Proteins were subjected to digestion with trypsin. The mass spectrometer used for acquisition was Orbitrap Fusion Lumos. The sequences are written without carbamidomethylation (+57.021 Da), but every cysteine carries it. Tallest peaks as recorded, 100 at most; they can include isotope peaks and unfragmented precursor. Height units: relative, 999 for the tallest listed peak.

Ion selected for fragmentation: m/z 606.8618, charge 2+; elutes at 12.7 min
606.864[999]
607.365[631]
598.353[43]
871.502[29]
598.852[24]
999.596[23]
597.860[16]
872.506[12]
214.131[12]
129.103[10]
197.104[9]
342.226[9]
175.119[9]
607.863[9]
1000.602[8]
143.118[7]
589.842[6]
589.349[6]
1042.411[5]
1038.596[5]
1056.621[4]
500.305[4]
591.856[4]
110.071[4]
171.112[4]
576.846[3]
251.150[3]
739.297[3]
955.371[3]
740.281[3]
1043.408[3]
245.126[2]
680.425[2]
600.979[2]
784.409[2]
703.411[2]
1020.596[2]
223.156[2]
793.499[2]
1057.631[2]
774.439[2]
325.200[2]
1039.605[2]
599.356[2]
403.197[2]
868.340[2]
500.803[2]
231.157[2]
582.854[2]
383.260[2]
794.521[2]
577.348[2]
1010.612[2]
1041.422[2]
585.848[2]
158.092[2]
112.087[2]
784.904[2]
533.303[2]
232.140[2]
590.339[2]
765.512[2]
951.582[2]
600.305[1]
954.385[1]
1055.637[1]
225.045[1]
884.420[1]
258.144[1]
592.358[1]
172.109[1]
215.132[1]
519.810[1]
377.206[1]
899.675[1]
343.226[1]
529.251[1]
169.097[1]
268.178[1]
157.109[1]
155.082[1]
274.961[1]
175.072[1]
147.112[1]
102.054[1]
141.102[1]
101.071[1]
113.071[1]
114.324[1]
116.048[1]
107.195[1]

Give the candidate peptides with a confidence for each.
GRKPAGLISASR
Reliability: 99%
Next best: none in contention

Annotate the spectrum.
175.119	y1
533.303	y5
703.411	y7
774.439	y8
871.502	y9
999.596	y10
500.305	y10^2+
214.131	b2
342.226	b3
680.425	b7
793.499	b8
951.582	b10
1038.596	b11
519.810	b11^2+
157.109	y1-H2O
158.092	y1-NH3
245.126	y2-NH3
403.197	y4-NH3
197.104	b2-NH3
325.200	b3-NH3
1020.596	b11-H2O
765.512	a8
1010.612	a11
597.860	prec-H2O^2+
598.353	prec-NH3^2+
606.864	prec^2+
141.102	int. PA-CO
143.118	int. GL-CO
169.097	int. PA
171.112	int. GL
112.087	imm(R-NH3)
215.132	b2 isotope
343.226	b3 isotope
500.803	y10^2+ isotope
598.852	prec-NH3^2+ isotope
599.356	prec-NH3^2+ 2nd isotope
607.365	prec^2+ isotope
607.863	prec^2+ 2nd isotope
872.506	y9 isotope
1000.602	y10 isotope
1039.605	b11 isotope

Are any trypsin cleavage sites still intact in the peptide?
The count is 1, after R2.